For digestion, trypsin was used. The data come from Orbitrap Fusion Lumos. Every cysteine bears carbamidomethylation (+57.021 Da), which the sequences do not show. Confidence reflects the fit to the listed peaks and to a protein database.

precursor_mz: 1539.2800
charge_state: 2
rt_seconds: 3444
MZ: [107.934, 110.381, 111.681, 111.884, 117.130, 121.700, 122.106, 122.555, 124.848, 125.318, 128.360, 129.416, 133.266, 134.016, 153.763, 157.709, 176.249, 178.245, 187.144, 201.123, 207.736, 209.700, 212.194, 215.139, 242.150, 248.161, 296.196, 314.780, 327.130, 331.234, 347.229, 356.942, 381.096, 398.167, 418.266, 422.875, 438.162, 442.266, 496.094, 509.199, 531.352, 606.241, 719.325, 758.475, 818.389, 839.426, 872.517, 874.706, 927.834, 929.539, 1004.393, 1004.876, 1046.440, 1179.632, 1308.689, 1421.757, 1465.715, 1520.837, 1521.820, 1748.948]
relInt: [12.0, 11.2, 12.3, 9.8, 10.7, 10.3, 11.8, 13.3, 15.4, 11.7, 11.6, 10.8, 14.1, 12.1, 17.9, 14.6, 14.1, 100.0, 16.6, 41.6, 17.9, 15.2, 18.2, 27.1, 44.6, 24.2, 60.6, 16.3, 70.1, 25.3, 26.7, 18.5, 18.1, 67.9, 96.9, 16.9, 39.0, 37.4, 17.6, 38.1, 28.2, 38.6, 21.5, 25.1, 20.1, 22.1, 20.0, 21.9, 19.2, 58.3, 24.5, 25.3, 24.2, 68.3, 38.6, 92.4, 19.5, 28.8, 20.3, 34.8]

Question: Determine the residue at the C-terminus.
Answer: That is lysine (K).

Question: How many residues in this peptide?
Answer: 28 amino acid residues.

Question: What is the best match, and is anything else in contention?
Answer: VTIQPNDAPETYDLVLESYGNNLIAVTK
ID confidence: 0.99
Also possible: none in contention

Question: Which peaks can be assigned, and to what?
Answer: y4 418.27; y13 1421.76; int PND 327.13; y11 1179.63; int PNDA 398.17; b3-H2O 296.20; y9 929.54; int IQ 242.15; b2 201.12; y12 1308.69; int PETYD 606.24; b4 442.27; y16 1748.95; y14 1520.84; y5 531.35; int TI 215.14; y3 347.23; y7 758.48; y2 248.16; b8 839.43; int PETYDL 719.33; y8 872.52; int TI-CO 187.14